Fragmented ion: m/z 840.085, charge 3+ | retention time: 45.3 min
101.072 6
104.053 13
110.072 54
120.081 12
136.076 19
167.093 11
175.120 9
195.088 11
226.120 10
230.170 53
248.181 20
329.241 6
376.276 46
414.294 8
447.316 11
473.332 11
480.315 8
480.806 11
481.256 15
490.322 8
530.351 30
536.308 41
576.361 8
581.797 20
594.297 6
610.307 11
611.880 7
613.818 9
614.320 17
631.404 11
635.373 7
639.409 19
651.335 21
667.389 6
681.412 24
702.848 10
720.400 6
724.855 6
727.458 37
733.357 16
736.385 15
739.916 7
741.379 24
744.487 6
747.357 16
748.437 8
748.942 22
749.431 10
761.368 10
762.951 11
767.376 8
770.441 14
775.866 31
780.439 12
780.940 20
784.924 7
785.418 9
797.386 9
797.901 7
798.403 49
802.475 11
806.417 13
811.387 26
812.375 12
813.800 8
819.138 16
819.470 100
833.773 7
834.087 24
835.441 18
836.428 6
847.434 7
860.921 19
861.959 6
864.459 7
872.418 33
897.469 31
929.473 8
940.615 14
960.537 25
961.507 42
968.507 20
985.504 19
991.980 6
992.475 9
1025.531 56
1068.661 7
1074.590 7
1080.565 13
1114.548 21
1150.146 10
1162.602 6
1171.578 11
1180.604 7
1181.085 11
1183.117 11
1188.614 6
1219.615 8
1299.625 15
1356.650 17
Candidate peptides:
1. [TMT6plex]-SYFNMIEGQGHGAVFDC[Carbamidomethyl]K[TMT6plex], 0.99
Modifications: a TMT 6/10/11-plex tag on the N-terminus, carbamidomethylation on C17 and a TMT 6/10/11-plex tag on K18; Theoretical neutral mass: 2517.2186 Da; Matched intensity: 46%; Backbone bonds with an ion: 14 of 17; Observed mass: 2517.233 Da; Residues whose order the peaks leave open: S1-N4
Fragment annotation:
y1 376.276
y2 536.308
y3 651.335
y4 798.403
y5 897.469
y6 968.507
y7 1025.531
y8 1162.602
y8++ 581.797
y9 1219.615
y9++ 610.307
y11++ 702.848
y12++ 767.376
b4 741.379
b5 872.418
b6 985.504
b7 1114.548
b8 1171.578
b9 1299.625
b10 1356.650
b11++ 747.357
b12++ 775.866
b13++ 811.387
b14++ 860.921
precursor-H2O+++ 834.087
internal GH-CO 167.093
internal GH 195.088
imm(Q) 101.072
imm(M) 104.053
imm(H) 110.072
imm(F) 120.081
imm(Y) 136.076
tag ion 230.170

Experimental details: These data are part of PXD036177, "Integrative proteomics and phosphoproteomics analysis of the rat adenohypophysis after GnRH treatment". In terms of species, the sample is from Rattus norvegicus. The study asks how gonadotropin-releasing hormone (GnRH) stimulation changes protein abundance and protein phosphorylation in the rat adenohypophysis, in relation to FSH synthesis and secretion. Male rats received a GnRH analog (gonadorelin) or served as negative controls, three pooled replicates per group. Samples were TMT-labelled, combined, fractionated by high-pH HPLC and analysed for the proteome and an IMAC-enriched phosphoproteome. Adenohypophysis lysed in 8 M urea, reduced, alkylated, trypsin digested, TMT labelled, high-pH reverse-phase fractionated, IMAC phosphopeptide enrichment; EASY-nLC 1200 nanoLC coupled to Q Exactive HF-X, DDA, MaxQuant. Experimental condition: material: adenohypophysis; multiplexed conditions: negative control and GnRH (gonadorelin) treated. Enzymatic digestion was performed using trypsin. Fragmentation type: HCD.